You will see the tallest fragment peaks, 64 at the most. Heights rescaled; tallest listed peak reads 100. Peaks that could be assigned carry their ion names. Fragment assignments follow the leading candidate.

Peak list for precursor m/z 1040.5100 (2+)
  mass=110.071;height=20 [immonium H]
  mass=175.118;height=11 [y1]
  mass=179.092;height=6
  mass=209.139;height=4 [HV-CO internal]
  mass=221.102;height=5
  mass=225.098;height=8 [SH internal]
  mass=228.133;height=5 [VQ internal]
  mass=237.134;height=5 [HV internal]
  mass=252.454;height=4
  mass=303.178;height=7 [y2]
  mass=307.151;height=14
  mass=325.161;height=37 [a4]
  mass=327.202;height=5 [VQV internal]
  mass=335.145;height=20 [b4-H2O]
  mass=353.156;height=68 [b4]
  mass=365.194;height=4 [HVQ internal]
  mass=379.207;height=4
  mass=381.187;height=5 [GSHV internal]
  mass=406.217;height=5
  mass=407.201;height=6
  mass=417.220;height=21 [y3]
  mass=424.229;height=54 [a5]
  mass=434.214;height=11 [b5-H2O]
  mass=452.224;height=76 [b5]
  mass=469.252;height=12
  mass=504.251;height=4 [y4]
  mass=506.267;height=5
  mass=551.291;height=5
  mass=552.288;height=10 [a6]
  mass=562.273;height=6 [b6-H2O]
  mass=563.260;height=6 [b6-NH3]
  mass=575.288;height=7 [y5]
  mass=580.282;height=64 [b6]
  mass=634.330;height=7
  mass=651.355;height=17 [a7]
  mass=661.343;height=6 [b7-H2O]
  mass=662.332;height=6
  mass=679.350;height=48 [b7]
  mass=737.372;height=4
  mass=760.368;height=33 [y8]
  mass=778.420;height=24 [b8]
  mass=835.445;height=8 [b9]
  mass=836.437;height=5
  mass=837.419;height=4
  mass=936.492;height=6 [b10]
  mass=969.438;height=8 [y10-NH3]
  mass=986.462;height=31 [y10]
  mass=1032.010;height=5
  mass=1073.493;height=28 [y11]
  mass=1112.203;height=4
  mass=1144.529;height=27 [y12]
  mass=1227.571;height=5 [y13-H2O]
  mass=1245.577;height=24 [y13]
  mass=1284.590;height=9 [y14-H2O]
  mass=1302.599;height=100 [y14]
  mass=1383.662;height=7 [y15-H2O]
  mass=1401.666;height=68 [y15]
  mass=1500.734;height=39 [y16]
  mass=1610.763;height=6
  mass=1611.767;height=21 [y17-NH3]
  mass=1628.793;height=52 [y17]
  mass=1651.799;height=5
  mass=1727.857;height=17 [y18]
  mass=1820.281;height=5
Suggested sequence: AGSHVQVVGTASPEGGAASNQR (likely)
Measured neutral mass: 2079.005 Da

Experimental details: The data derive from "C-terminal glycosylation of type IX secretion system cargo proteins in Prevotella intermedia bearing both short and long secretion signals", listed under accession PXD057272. Derived from Prevotella intermedia ATCC 25611 = DSM 20706. The sample: strain: ATCC 25611; medium: brain-heart infusion and tryptic soy broth with hemin, vitamin K and cysteine; time: 24 h growth. Digestion of the proteins employed trypsin. What were the spectra measured on? Orbitrap Fusion Lumos.